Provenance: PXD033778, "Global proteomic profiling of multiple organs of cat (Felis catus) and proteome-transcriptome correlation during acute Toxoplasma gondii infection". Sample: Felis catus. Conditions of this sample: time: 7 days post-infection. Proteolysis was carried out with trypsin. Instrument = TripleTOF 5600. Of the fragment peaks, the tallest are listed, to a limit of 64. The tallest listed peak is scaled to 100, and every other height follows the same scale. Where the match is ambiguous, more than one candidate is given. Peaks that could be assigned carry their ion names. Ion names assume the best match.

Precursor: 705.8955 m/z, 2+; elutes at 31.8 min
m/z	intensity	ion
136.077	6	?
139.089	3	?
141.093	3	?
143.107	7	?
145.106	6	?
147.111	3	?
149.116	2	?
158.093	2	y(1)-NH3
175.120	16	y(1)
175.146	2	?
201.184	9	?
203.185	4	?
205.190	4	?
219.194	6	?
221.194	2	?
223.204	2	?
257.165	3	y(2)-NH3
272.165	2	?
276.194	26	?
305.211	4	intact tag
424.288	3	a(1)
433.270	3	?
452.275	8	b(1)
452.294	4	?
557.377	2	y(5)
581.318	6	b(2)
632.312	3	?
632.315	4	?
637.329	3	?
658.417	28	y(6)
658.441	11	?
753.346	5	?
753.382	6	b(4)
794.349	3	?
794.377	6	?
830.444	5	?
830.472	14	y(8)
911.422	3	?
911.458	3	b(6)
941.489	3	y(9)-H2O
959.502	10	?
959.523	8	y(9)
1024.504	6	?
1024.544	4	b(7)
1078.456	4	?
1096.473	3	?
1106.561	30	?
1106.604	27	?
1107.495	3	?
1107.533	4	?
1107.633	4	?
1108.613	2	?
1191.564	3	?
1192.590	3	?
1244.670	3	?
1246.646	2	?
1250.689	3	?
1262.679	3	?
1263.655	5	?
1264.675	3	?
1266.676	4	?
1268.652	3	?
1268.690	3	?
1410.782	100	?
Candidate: (+304.21)-FEGDTGLIVR
Estimated probability: 0.99
Modifications: an iTRAQ 8-plex tag on the N-terminus | Monoisotopic mass: 1409.7821 Da | Source protein: Transcription elongation factor SPT5 (SUPT5H, A0ABI7X3F3) | Residues whose order the peaks leave open: G3-D4, I8-V9